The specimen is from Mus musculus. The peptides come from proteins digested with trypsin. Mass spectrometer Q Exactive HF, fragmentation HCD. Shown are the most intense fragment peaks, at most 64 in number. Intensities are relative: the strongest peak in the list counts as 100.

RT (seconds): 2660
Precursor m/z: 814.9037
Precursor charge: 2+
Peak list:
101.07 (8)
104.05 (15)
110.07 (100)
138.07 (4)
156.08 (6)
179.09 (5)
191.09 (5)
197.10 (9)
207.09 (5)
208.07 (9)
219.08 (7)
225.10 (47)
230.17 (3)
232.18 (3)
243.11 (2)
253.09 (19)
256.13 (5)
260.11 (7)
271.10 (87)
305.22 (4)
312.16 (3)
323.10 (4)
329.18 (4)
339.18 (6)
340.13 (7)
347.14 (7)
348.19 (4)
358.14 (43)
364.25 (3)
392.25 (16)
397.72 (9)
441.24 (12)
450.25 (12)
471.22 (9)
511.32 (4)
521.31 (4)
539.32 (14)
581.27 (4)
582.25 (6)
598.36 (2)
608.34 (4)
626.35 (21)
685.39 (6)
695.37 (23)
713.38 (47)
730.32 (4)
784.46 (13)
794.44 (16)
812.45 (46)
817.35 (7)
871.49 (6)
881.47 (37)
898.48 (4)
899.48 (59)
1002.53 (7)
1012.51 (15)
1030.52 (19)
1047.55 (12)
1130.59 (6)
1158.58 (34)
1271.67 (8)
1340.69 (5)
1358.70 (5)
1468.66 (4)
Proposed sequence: [TMTpro]-SFSSVSMQLSHD
Match confidence: secure
PTMs: a TMTpro tag on the N-terminus
Formula: C63[13C]7H110N16[15N]2O24S
Theoretical neutral mass: 1627.7837 Da
Matched intensity: 89%
Protein match: Caveolin-2 (Cav2, Q9WVC3)
Location: 151-162
Neutral mass: 1627.793 Da
Peak labels:
ion	m/z
imm. Q	101.07
imm. M	104.05
imm. H	110.07
internal SM-28	191.09
internal SH-28	197.10
internal SH-18	207.09
internal SM	219.08
internal SH	225.10
y2-18	253.09
internal MQ	260.11
y2	271.10
cleaved tag	305.22
internal QLS	329.18
y3-18	340.13
internal SMQ	347.14
y3	358.14
a1	364.25
b1	392.25
y4	471.22
a2	511.32
b2-18	521.31
b2	539.32
y5-18	581.27
y5-17	582.25
a3	598.36
b3-18	608.34
b3	626.35
a4	685.39
b4-18	695.37
b4	713.38
y6	730.32
a5	784.46
b5-18	794.44
b5	812.45
y7	817.35
a6	871.49
b6-18	881.47
b6	899.48
a7	1002.53
b7-18	1012.51
b7	1030.52
a8	1130.59
b8	1158.58
b9	1271.67
b10-18	1340.69
b10	1358.70